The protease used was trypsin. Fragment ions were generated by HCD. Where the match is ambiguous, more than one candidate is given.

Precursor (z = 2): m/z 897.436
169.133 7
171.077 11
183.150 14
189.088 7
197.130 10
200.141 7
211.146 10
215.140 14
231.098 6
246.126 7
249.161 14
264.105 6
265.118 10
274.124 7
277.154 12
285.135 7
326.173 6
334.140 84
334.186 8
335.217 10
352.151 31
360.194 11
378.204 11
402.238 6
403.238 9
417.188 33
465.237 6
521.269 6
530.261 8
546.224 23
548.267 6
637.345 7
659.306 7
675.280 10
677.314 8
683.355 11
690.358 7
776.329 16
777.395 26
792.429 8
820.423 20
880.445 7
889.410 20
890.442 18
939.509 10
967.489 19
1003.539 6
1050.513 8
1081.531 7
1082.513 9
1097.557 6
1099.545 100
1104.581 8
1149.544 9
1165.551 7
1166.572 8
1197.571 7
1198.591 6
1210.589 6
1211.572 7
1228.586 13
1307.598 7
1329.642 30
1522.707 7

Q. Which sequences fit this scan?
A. STYLTEPILTEEHFN (confidence 0.99)

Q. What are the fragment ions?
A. 1099.545 is y9 | 334.140 is b3-H2O | 417.188 is y3 | 352.151 is b3 | 1329.642 is y11 | 546.224 is y4 | 889.410 is y7 | 776.329 is y6 | 183.150 is internal PI-CO | 215.140 is internal LT | 249.161 is internal YL-CO | 1228.586 is y10 | 277.154 is internal YL | 171.077 is b2-H2O | 360.194 is internal TYL-H2O | 378.204 is internal TYL | 211.146 is internal PI | 265.118 is internal TY | 675.280 is y5 | 197.130 is internal LT-H2O | 1082.513 is y9-NH3 | 677.314 is b6-H2O | 1081.531 is y9-H2O | 189.088 is b2 | 1211.572 is y10-NH3 | 285.135 is internal HF | 548.267 is b5-H2O | 465.237 is b4 | 231.098 is internal TE | 1210.589 is y10-H2O